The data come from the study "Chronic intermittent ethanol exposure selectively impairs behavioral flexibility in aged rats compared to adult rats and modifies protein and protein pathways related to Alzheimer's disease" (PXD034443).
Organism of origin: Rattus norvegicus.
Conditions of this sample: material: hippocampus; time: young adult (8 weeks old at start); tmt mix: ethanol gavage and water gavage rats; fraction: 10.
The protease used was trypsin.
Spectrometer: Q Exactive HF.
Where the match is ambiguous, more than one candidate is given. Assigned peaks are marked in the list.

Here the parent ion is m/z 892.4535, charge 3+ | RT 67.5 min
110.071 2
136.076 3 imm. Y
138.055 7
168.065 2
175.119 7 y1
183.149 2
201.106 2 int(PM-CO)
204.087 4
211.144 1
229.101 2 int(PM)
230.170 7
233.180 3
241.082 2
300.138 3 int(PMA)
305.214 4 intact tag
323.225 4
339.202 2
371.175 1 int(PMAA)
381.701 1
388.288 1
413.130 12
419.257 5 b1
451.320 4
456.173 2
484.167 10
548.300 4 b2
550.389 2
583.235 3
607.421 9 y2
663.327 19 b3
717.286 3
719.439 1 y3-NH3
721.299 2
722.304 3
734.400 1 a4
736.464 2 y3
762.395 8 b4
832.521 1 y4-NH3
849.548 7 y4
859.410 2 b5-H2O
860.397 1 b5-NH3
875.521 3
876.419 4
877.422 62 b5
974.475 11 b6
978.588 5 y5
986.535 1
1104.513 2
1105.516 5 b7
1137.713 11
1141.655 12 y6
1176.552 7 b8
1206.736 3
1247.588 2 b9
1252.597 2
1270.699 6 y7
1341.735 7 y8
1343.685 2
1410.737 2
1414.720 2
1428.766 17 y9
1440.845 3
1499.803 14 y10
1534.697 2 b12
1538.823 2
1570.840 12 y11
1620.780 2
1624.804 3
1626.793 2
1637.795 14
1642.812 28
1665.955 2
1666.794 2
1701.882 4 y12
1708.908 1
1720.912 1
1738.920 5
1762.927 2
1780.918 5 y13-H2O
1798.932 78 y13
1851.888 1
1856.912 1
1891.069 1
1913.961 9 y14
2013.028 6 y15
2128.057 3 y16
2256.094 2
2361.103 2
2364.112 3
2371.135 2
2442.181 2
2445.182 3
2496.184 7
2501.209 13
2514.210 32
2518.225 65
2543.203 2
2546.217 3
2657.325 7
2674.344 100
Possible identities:
- (tmtpro)-NEDVDPMAASAEYELEK(tmtpro)R	confident
Elemental formula: C102[13C]14H185N25[15N]4O40S; Calculated monoisotopic mass: 2674.3405 Da; Explained intensity: 46%; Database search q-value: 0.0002; Source protein: Neurabin-2 (Ppp1r9b, O35274); Species: Rattus norvegicus; Neutral mass: 2674.339 Da; Stretches of unproven order: none